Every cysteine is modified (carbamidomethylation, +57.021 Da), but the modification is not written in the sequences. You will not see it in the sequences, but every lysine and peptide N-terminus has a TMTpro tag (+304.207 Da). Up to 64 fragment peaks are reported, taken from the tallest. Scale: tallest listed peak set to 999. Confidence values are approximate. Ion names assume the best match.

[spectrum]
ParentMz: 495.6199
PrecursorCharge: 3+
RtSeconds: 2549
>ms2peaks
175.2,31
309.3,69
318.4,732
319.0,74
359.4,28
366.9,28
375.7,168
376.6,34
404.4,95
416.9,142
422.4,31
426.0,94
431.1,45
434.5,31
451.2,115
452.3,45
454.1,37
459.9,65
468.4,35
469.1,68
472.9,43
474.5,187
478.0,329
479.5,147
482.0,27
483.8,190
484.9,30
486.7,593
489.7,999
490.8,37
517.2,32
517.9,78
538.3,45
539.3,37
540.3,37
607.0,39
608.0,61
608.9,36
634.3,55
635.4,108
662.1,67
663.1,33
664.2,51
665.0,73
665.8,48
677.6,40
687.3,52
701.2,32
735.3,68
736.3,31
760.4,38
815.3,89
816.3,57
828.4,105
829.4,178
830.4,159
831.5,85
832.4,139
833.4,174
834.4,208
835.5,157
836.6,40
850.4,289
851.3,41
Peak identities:
451.2	y1
538.3	y2
635.4	y3
318.4	y3 2+
375.7	y4 2+
634.3	b3
735.3	b4
850.4	b5
426.0	b5 2+
834.4	y5-NH3
832.4	b5-H2O
416.9	b5-H2O 2+
474.5	b6 2+ or y6-NH3 2+
489.7	precursor-H2O 3+
452.3	y1 iso1
736.3	b4 iso1
Match: ESLTDPSK (99%)
Calculated mass: 1483.8379 Da; Error: -0.0 ppm; Intensity explained: 47%; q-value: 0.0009

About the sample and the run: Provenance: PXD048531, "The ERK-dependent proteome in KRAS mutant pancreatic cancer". Species: Homo sapiens. Recorded for this sample: material: cultured cells; health: pancreatic ductal adenocarcinoma (KRAS mutant); extract: total peptides (global proteome); multiplexed conditions: SCH772984 1 uM vs vehicle (DMSO), 1 h and 24 h; fraction: 16. Digestion enzyme: trypsin. Note that the data were acquired on Orbitrap Fusion Lumos with CID fragmentation. Fragments were measured at unit resolution, so match them within 0.5 m/z.